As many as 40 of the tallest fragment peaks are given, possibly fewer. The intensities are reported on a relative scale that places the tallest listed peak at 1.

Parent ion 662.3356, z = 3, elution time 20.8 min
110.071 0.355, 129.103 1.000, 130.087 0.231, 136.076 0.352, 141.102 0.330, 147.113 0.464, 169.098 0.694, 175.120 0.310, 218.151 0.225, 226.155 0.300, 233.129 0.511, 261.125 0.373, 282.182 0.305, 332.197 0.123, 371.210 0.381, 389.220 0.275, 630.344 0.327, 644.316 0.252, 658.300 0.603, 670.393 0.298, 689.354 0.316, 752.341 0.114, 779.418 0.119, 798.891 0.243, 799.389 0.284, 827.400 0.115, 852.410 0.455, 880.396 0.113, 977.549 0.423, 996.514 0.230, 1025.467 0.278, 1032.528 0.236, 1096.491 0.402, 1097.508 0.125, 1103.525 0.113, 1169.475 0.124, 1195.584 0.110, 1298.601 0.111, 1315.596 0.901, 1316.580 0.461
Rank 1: KPYPAIPDNHYDIENAK (0.99)
Modified residues: none
Intensity explained: 73%
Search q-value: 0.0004
Precursor neutral mass: 1983.985 Da
Order not shown by the fragments: K1-P2, P4-I6, P7-D8, D12-E14
Ion assignments: {"129.103": "y1-18", "1315.596": "y11", "169.098": "int. PA", "658.300": "y11^2", "233.129": "int. PY-28", "147.113": "y1", "852.410": "y7", "371.210": "b3-18", "261.125": "int. PY", "110.071": "imm(H)", "136.076": "imm(Y)", "141.102": "int. PA-28", "689.354": "y6", "282.182": "int. PAI", "226.155": "b2", "670.393": "b6", "799.389": "y14^2 iso1", "389.220": "b3", "798.891": "y14^2", "130.087": "y1-17", "996.514": "b9", "218.151": "y2", "332.197": "y3", "827.400": "b14^2", "1103.525": "y9"}

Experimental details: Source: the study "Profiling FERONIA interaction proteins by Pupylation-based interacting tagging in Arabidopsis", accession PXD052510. The biological source of the sample is Arabidopsis thaliana. Conditions of this sample: strain: Col-0; extract: anti-FLAG immunoprecipitation of pupylated proteins. Enzyme: trypsin. The instrument in this experiment was Orbitrap Fusion Lumos; ions were fragmented by HCD.